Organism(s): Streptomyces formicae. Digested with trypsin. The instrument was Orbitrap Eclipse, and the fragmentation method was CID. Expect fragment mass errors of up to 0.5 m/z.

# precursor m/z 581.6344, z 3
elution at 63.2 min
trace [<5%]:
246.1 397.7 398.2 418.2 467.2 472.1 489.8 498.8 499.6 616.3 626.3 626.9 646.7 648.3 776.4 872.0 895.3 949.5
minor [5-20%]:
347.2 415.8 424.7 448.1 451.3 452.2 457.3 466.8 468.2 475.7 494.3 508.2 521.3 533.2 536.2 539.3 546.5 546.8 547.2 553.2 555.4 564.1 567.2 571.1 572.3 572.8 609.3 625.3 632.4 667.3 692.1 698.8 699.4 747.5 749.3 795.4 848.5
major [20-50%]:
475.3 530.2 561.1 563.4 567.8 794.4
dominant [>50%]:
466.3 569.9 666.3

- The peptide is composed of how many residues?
  The peptide has 13 residues.

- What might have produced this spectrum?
  1. [TMTpro]-DVLDTTQGDFTAR	confident

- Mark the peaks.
  466.3 is b6-H2O++; 666.3 is y6+; 794.4 is y7+; 567.8 is b8++; 475.3 is b6++; 747.5 is b4+; 667.3 is y6+ isotope; 625.3 is b9++; 795.4 is y7+ isotope; 347.2 is y3+; 609.3 is y5+; 698.8 is b10++; 749.3 is b11++; 494.3 is y4+; 848.5 is b5+; 632.4 is b3+; 539.3 is b7++; 498.8 is y9++; 397.7 is y7++; 949.5 is b6+; 246.1 is y2+

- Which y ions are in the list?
  y2, y3, y4, y5, y6, y7 and y9.

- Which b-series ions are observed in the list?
  b3, b4, b5, b6, b7, b8, b9, b10 and b11.

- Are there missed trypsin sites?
  None present.

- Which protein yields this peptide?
  Uncharacterized protein (KY5_2119c, A0A291Q6M5), residues 368 to 380.